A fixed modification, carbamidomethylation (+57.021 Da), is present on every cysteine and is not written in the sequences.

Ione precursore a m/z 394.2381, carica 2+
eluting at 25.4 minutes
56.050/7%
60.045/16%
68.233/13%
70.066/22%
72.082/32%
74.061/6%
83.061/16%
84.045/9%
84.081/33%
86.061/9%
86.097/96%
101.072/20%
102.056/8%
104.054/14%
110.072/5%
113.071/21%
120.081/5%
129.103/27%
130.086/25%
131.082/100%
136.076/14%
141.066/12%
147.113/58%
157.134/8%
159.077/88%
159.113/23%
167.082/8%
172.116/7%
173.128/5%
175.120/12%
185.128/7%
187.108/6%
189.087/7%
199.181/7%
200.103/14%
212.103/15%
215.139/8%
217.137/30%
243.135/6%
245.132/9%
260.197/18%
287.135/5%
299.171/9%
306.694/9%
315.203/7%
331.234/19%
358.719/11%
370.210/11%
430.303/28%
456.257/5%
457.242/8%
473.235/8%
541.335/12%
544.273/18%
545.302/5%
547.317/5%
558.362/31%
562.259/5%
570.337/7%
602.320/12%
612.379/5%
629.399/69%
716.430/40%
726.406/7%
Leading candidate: ASAQVAIK (0.99)
Modified residues: none
Theoretical neutral mass: 786.4600 Da
Precursor mass error: +2.1 ppm
Intensity explained: 71%
Protein: Malate dehydrogenase (WBGene00118357, A0A2A6CAB5)
Taxon: Pristionchus pacificus
Residues the ladder does not order: none
Fragment matches: Imm-S = 60.045 | Imm-V = 72.082 | Imm-Q-NH3 = 84.045 | Imm-K-NH3 = 84.081 | Imm-L/I = 86.097 | Imm-Q = 101.072 | y1-H2O = 129.103 | y1-NH3 = 130.086 | a2 = 131.082 | b2-H2O = 141.066 | y1 = 147.113 | AI-CO internal = 157.134 | b2 = 159.077 | AI internal = 185.128 | AQ internal = 200.103 | b3-H2O = 212.103 | y2 = 260.197 | SAQ internal = 287.135 | AQV internal = 299.171 | y6-NH3 2+ = 306.694 | y6 2+ = 315.203 | y3 = 331.234 | y7 2+ = 358.719 | AQVA internal = 370.210 | y4 = 430.303 | b5 = 457.242 | y5-NH3 = 541.335 | y5 = 558.362 | y6 = 629.399 | y7 = 716.430

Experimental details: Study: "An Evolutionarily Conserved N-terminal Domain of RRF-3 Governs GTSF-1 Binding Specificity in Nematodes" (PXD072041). The study's record names Caenorhabditis briggsae and Pristionchus pacificus. Sample conditions: material: whole animals (gravid adults); genotype: wild type; treatment: IgG control (rabbit IgG); time: adult; extract: immunoprecipitation. Proteins were digested with trypsin. The fragmentation method was HCD, and the measurements were made on Q Exactive Plus.